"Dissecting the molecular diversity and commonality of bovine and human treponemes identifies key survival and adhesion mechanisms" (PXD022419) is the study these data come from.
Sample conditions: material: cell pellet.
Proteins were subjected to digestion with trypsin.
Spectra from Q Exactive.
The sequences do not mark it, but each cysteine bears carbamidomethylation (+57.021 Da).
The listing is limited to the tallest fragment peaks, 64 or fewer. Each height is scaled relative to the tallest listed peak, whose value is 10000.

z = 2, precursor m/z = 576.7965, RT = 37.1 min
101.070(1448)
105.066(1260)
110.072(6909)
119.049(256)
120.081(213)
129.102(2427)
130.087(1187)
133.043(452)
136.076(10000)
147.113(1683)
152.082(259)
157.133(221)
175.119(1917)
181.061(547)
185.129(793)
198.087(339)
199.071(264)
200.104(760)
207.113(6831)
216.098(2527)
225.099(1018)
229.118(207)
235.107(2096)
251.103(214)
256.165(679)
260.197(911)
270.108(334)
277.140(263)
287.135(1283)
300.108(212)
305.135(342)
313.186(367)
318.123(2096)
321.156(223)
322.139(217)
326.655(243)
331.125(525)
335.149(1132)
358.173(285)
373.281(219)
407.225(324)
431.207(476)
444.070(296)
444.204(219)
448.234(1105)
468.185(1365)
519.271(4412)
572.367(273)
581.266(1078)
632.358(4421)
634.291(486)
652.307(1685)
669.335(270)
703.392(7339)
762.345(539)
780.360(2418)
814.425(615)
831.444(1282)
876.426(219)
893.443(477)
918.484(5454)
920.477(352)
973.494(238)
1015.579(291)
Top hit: AYSQAIAICR (prob. 99%)
Mods: only the fixed ones | Formula: C49H81N15O15S | Theoretical neutral mass: 1151.5757 Da | Precursor mass error: +2.4 ppm | Explained intensity: 66% | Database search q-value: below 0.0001 | Observed mass: 1151.578 Da
Explained peaks:
101.070(1448) immonium Q
105.066(1260) none
110.072(6909) none
119.049(256) none
120.081(213) none
129.102(2427) none
130.087(1187) none
133.043(452) immonium C(cam)
136.076(10000) immonium Y
147.113(1683) none
152.082(259) none
157.133(221) internal AI-CO
175.119(1917) y1
181.061(547) none
185.129(793) internal AI
198.087(339) internal SQ-H2O
199.071(264) none
200.104(760) internal QA
207.113(6831) a2
216.098(2527) internal SQ
225.099(1018) none
229.118(207) none
235.107(2096) b2
251.103(214) internal YS
256.165(679) internal AIA
260.197(911) none
270.108(334) none
277.140(263) none
287.135(1283) internal SQA
300.108(212) none
305.135(342) none
313.186(367) internal QAI
318.123(2096) y2-NH3
321.156(223) none
322.139(217) b3
326.655(243) none
331.125(525) none
335.149(1132) y2
358.173(285) none
373.281(219) none
407.225(324) none
431.207(476) y3-NH3
444.070(296) none
444.204(219) none
448.234(1105) y3
468.185(1365) none
519.271(4412) y4
572.367(273) none
581.266(1078) none
632.358(4421) y5
634.291(486) none
652.307(1685) none
669.335(270) none
703.392(7339) y6
762.345(539) none
780.360(2418) none
814.425(615) y7-NH3
831.444(1282) y7
876.426(219) none
893.443(477) none
918.484(5454) y8
920.477(352) none
973.494(238) none
1015.579(291) none
Further peaks fit a co-eluting peptide: HSQDIAQILK (2+), giving y1 147.113, b2 225.099, y2 260.197, y3 373.281, b4 468.185, b5 581.266, b6 652.307, b7 780.360, b8 893.443, y9 1015.579